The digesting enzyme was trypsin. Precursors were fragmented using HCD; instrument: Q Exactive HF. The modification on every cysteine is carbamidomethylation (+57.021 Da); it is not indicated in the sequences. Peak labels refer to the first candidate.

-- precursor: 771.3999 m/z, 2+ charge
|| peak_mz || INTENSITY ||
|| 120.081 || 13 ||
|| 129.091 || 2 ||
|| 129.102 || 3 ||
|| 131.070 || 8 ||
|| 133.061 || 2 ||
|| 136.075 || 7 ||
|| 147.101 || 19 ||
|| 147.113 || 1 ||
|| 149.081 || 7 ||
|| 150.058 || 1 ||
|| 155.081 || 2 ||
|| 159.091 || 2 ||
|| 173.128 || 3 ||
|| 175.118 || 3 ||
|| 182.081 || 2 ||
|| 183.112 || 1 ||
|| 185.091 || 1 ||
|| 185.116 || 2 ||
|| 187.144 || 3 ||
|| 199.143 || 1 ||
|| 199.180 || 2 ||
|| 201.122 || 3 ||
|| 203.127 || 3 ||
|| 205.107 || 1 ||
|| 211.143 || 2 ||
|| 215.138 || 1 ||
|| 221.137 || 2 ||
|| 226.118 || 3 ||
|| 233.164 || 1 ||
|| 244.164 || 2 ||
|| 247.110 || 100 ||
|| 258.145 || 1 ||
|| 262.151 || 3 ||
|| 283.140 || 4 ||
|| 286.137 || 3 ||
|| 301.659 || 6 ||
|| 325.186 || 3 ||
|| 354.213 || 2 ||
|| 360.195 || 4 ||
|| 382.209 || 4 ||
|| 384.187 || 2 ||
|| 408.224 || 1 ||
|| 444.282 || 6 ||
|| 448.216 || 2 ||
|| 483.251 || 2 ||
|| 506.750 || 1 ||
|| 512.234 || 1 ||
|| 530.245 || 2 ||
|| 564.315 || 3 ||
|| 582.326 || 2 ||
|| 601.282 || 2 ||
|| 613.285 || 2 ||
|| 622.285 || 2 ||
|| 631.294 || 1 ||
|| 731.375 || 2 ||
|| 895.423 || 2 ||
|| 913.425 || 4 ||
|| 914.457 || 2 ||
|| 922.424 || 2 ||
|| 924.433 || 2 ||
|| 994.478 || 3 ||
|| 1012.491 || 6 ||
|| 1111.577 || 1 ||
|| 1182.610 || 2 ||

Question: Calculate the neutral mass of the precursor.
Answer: With 1.00728 as the proton mass, (m/z − 1.00728) × 2 = 1540.785 Da.

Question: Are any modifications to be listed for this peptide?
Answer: No modification to report.

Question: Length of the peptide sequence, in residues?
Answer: Length: 15 residues.

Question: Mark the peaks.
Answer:
ion	m/z
y1	150.058
y2	247.110
y3	360.195
b2	155.081
b3	283.140
b4	382.209
b5	483.251
b6	582.326
b9	913.425
b10	1012.491
b11	1111.577
b12	1182.610
b6-H2O	564.315
b9-H2O	895.423
b10-H2O	994.478
a4	354.213
int VT-CO	173.128
int VT-H2O	183.112
int VV	199.143
int VT	201.122
int LP	211.143
int PQ	226.118
int PQV	325.186

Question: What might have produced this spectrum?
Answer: GPQVTVDSEVVALPM - 99%